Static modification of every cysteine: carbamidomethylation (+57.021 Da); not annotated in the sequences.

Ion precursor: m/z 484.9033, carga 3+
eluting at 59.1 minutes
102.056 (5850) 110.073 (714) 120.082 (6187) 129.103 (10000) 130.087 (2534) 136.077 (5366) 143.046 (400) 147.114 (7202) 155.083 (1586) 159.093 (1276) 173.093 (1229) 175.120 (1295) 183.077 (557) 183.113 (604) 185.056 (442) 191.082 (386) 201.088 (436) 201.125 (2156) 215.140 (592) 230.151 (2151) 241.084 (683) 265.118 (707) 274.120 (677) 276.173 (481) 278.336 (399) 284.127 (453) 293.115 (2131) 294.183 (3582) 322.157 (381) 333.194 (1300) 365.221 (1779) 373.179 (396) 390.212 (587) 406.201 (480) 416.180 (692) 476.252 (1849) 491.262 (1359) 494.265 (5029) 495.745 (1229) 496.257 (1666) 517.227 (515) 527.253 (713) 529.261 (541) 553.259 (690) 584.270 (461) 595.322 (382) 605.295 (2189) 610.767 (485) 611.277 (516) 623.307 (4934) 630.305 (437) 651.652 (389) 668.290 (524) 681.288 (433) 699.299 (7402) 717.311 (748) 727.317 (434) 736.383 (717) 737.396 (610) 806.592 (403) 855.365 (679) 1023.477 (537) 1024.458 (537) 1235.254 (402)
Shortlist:
1) EATKN[+0.9840]GDLEEAFK (prob. 99%)
Mass error: +6.9 ppm | Bonds covered: 8 of 12 | Source protein: DNA excision repair protein ERCC-6-like (ERCC6L, Q2NKX8) | Protein positions: 30-42 | Precursor neutral mass: 1451.688 Da
Peak labels:
102.056 (5850)[a1] 110.073 (714)[?] 120.082 (6187)[imm(F)] 129.103 (10000)[y1-H2O] 130.087 (2534)[y1-NH3] 136.077 (5366)[?] 143.046 (400)[?] 147.114 (7202)[y1] 155.083 (1586)[?] 159.093 (1276)[?] 173.093 (1229)[a2] 175.120 (1295)[?] 183.077 (557)[b2-H2O] 183.113 (604)[y3^2] 185.056 (442)[?] 191.082 (386)[?] 201.088 (436)[b2] 201.125 (2156)[?] 215.140 (592)[?] 230.151 (2151)[TK internal] 241.084 (683)[?] 265.118 (707)[?] 274.120 (677)[?] 276.173 (481)[y2-H2O] 278.336 (399)[?] 284.127 (453)[b3-H2O] 293.115 (2131)[?] 294.183 (3582)[y2] 322.157 (381)[?] 333.194 (1300)[?] 365.221 (1779)[y3] 373.179 (396)[?] 390.212 (587)[?] 406.201 (480)[?] 416.180 (692)[KN[+0.9840]GD internal] 476.252 (1849)[y4-H2O] 491.262 (1359)[?] 494.265 (5029)[y4] 495.745 (1229)[?] 496.257 (1666)[?] 517.227 (515)[?] 527.253 (713)[b5-H2O] 529.261 (541)[?] 553.259 (690)[?] 584.270 (461)[b6-H2O] 595.322 (382)[?] 605.295 (2189)[y5-H2O] 610.767 (485)[?] 611.277 (516)[?] 623.307 (4934)[y5] 630.305 (437)[?] 651.652 (389)[?] 668.290 (524)[?] 681.288 (433)[?] 699.299 (7402)[b7-H2O] 717.311 (748)[b7] 727.317 (434)[?] 736.383 (717)[y6] 737.396 (610)[?] 806.592 (403)[?] 855.365 (679)[?] 1023.477 (537)[y9] 1024.458 (537)[?] 1235.254 (402)[?]

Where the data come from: This sample is of Homo sapiens origin. enzyme=trypsin. Fragment ions were generated by HCD.